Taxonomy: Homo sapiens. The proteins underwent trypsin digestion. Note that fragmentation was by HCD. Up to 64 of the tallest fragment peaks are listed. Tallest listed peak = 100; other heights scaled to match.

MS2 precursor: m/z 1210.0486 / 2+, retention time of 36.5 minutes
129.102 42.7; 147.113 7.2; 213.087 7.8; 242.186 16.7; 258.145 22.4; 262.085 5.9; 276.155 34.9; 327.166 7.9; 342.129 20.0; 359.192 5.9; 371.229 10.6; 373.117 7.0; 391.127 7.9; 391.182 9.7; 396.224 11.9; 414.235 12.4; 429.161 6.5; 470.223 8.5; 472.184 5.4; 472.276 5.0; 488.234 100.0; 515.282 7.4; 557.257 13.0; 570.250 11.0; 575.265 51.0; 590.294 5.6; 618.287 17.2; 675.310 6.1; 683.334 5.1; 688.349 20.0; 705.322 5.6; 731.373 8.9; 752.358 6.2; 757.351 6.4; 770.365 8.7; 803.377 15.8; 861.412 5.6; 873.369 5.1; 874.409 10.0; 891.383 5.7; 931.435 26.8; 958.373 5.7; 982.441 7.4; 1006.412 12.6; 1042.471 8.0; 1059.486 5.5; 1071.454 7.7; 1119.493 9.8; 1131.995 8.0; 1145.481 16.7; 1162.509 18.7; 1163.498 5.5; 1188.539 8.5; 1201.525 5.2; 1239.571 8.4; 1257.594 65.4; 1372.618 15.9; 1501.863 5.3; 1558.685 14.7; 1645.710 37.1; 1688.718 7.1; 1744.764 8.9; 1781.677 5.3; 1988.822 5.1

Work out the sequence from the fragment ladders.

The precursor ion (m/z 1210.0486, charge 2+) has a neutral mass of 2418.083 Da.

y ions: C-terminus first, starting mass water plus a proton (19.018):
y1 147.113: +128.095 = K
y2 276.155: +129.042 = E
y3 391.182: +115.027 = D
y4 488.234: +97.052 = P
y5 575.265: +87.031 = S
y6 688.349: +113.084 = L/I
y7 803.377: +115.028 = D
y8 874.409: +71.032 = A
y9 931.435: +57.026 = G
y10 1059.486: +128.051 = Q
y12 1257.594: +198.108 = a gap consistent with P + T
y13 1372.618: +115.024 = D
y? 1558.685: +186.067 = a gap consistent with W, or A + D, or E + G
y? 1645.710: +87.025 = S
Last y -> MH+ (whole peptide): 773.38 = residues left unassigned

With a proton (1.007) as the starting point, the b ladder from the N-terminus reads:
b? 414.235: +413.228 = residues left unassigned
b? 515.282: +101.047 = T
b? 675.310: +160.028 = C(+57.02)
b? 861.412: +186.102 = a gap consistent with S + V
b? 1162.509: +301.097 = a gap consistent with D + W

From b 675.310, y 1645.710 and the neutral mass: 99.08 = V

These steps get as far as [gap 413.228]TC[Carbamidomethyl]VS[gap 186.067]D[gap 198.108]QGADLSPDEK, leaving the gaps open. L stands for leucine or isoleucine, which have the same mass.

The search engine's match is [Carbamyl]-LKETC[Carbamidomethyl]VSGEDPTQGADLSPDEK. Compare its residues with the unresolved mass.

Gap 413.228 -> [Carbamyl]-LKE (413.227)
Gap 186.067 -> GE (186.064)
Gap 198.108 -> PT (198.100)
Total: 2418.086 Da calculated, 2418.083 Da from the precursor.

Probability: 0.99
Annotated peaks:
- 129.10: a1
- 147.11: y1
- 213.09: int(DP)
- 258.15: y2-H2O
- 262.09: int(TC[Carbamidomethyl])
- 276.16: y2
- 327.17: int(PTQ)
- 342.13: int(EDP)
- 359.19: int(KET)
- 373.12: int(ETC[Carbamidomethyl]-H2O)
- 391.13: int(ETC[Carbamidomethyl])
- 391.18: y3
- 396.22: b3-H2O
- 414.24: b3
- 429.16: int(SPDE)
- 470.22: y4-H2O
- 488.23: y4
- 515.28: b4
- 557.26: y5-H2O
- 570.25: int(PTQGAD)
- 575.27: y5
- 675.31: b5
- 688.35: y6
- 757.35: b6-NH3
- 803.38: y7
- 861.41: b7
- 874.41: y8
- 931.44: y9
- 1042.47: y10-NH3
- 1059.49: y10
- 1132.00: y21 2+
- 1145.48: b10-NH3
- 1162.51: b10
- 1201.53: prec-NH3 2+
- 1239.57: y12-H2O
- 1257.59: y12
- 1372.62: y13
- 1558.69: y15
- 1645.71: y16
- 1988.82: y19-NH3